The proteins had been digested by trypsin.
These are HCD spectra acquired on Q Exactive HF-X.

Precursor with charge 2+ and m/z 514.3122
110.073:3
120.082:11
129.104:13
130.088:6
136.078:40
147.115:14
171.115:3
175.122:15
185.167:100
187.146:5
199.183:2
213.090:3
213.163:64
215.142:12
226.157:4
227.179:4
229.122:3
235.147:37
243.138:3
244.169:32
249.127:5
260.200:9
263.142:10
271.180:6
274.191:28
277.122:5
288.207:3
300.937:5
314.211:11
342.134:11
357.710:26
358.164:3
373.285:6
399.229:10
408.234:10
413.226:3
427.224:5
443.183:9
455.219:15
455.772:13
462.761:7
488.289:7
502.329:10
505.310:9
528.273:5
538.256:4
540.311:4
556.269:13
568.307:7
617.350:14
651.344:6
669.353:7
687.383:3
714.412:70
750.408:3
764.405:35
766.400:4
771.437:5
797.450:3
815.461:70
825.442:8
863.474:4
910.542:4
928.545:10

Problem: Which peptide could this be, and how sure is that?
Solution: VLTPDEILK
Certainty: 99%

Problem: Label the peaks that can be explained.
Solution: 147.115 [y1] | 260.200 [y2] | 373.285 [y3] | 502.329 [y4] | 714.412 [y6] | 357.710 [y6++] | 815.461 [y7] | 408.234 [y7++] | 928.545 [y8] | 213.163 [b2] | 314.211 [b3] | 129.104 [y1-H2O] | 130.088 [y1-NH3] | 797.450 [y7-H2O] | 399.229 [y7-H2O++] | 910.542 [y8-H2O] | 455.772 [y8-H2O++] | 750.408 [b7-H2O] | 185.167 [a2] | 505.310 [precursor-H2O++] | 187.146 [int LT-CO] | 199.183 [int IL-CO] | 213.090 [int PD] | 215.142 [int LT] | 227.179 [int IL] | 243.138 [int EI] | 342.134 [int PDE] | 358.164 [int DEI] | 427.224 [int LTPD] | 443.183 [int TPDE] | 455.219 [int PDEI] | 568.307 [int PDEIL]

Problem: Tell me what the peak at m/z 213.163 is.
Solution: The annotation at m/z 213.163 is b2, which stands for the first 2 residues (VL), charge 1+.

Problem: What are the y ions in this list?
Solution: y1, y2, y3, y4, y6, y7 and y8.

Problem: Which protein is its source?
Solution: DivIVA domain-containing protein (KII88_03750, A0AB35FY91, Leuconostoc gelidum), residues 2 to 10; number of other genes with the same peptide: 1.